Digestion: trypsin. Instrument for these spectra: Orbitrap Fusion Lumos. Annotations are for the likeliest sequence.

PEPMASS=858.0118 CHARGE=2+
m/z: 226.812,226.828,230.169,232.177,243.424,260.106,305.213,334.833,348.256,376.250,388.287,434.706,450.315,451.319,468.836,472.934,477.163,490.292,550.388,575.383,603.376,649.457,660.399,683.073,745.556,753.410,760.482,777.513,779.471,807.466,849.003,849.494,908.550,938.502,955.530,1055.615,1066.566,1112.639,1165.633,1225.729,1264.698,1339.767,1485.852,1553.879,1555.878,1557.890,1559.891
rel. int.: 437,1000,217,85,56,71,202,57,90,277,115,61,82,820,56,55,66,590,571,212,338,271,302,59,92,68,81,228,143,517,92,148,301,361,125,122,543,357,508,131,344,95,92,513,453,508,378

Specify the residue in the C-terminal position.
That is lysine (K).

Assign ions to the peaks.
451.32 [y1 +K[+304.2071]] | 550.39 [y2 +V] | 649.46 [y3 +V] | 777.51 [y4 +Q] | 908.55 [y5 +M] | 1055.62 [y6 +F] | 1112.64 [y7 +G] | 1225.73 [y8 +I] | 1339.77 [y9 +N] | 376.25 [b1 +[+304.2071]-A] | 490.29 [b2 +N] | 603.38 [b3 +I] | 660.40 [b4 +G] | 807.47 [b5 +F] | 938.50 [b6 +M] | 1066.57 [b7 +Q] | 1165.63 [b8 +V] | 1264.70 [b9 +V] | 760.48 [y4-NH3] | 348.26 [a1] | 575.38 [a3] | 779.47 [a5] | 849.00 [parent-H2O(2+)] | 849.49 [parent-NH3(2+)] | 260.11 [int(MQ)] | 305.21 [tag ion]

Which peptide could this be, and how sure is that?
[+304.2071]-ANIGFMQVVK[+304.2071]
Confidence: 99%

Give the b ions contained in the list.
b1, b2, b3, b4, b5, b6, b7, b8 and b9.

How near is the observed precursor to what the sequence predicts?
Since the calculated m/z is 858.0121, the error works out to -0.4 ppm.

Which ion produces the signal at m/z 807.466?
m/z 807.466 is identified as b5, representing the first 5 residues (ANIGF), charge 1+.

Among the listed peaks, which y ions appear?
y1, y2, y3, y4, y5, y6, y7, y8 and y9.